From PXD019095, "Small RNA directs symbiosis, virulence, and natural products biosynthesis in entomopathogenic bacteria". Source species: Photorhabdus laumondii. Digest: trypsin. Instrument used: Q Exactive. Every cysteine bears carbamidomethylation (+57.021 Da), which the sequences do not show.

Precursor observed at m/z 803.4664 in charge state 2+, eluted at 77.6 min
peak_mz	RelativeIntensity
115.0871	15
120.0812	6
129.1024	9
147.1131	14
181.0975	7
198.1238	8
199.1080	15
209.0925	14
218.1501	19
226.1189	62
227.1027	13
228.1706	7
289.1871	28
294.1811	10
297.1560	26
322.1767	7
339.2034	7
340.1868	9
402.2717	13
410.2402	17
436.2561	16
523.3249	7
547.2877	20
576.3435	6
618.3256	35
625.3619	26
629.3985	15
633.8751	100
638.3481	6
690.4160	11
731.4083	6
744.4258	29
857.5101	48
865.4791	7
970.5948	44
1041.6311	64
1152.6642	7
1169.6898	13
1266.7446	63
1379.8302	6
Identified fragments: 147.1131: y1 +K; 218.1501: y2 +A; 289.1871: y3 +A; 402.2717: y4 +L; 629.3985: y6 +NL; 744.4258: y7 +D; 857.5101: y8 +L; 970.5948: y9 +L; 1041.6311: y10 +A; 1169.6898: y11 +Q; 1266.7446: y12 +P; 633.8751: y12++; 1379.8302: y13 +L; 690.4160: y13++; 227.1027: b2 +EP; 340.1868: b3 +L; 129.1024: y1-H2O; 1152.6642: y11-NH3; 576.3435: y11-H2O++; 625.3619: y12-NH3++; 209.0925: b2-H2O; 322.1767: b3-H2O; 547.2877: b5-H2O; 618.3256: b6-H2O; 731.4083: b7-H2O; 199.1080: a2; 198.1238: internal PQ-CO; 226.1189: internal PQ; 297.1560: internal PQA; 339.2034: internal LPQ; 410.2402: internal LPQA; 436.2561: internal PLPQ; 523.3249: internal PQALL; 638.3481: internal PQALLD
Top hit: EPLPQALLDNLLAAK, probability 99%
Modified residues: none; Monoisotopic mass: 1604.9138 Da; Error: +2.8 ppm; Bond coverage: 12 of 14; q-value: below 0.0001; Protein's organism: Photorhabdus laumondii; Neutral mass: 1604.918 Da